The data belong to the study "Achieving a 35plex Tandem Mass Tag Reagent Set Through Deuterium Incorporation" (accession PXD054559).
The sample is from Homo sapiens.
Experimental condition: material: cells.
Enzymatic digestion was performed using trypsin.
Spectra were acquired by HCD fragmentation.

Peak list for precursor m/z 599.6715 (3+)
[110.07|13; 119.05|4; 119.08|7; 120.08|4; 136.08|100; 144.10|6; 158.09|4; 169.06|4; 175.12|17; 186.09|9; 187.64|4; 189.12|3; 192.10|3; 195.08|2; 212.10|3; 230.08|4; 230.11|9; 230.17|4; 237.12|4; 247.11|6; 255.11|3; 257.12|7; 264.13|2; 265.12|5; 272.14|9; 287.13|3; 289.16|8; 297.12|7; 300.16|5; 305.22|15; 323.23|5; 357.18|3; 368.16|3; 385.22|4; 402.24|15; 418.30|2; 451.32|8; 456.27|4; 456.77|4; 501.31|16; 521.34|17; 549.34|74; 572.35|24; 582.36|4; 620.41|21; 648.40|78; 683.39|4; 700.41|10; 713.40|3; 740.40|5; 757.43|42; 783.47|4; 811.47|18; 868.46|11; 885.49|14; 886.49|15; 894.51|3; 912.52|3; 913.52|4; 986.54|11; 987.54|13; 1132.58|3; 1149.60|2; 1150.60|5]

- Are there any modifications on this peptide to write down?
  Yes. To be listed: a TMTpro tag on the N-terminus.

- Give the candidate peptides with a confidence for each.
  (tmtpro)-PFVYTQGQAVLNR
Match probability: 99%

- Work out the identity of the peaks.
  120.08 F immonium | 136.08 Y immonium | 158.09 y1-NH3 | 175.12 y1 | 186.09 int(QG) | 212.10 int(TQ-H2O) | 230.11 int(TQ) | 237.12 int(YT-CO) | 247.11 int(YT-H2O) | 257.12 int(GQA) | 265.12 int(YT) | 272.14 y2-NH3 | 287.13 int(TQG) | 289.16 y2 | 305.22 tag ion | 385.22 y3-NH3 | 402.24 y3 | 501.31 y4 | 521.34 a2 | 549.34 b2 | 572.35 y5 | 620.41 a3 | 648.40 b3 | 683.39 y6-NH3 | 700.41 y6 | 740.40 y7-NH3 | 757.43 y7 | 783.47 a4 | 811.47 b4 | 868.46 y8-NH3 | 885.49 y8 | 886.49 y8 isotope | 894.51 b5-H2O | 912.52 b5 | 986.54 y9 | 987.54 y9 isotope | 1149.60 y10

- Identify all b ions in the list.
  b2, b3, b4 and b5.

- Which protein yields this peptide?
  Aminopeptidase B (RNPEP, Q9H4A4), residues 164 to 176.

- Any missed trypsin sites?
  No missed cleavages.

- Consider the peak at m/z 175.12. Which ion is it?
  The ion y1 gives the peak at m/z 175.12; it corresponds to the last residue (R), charge 1+.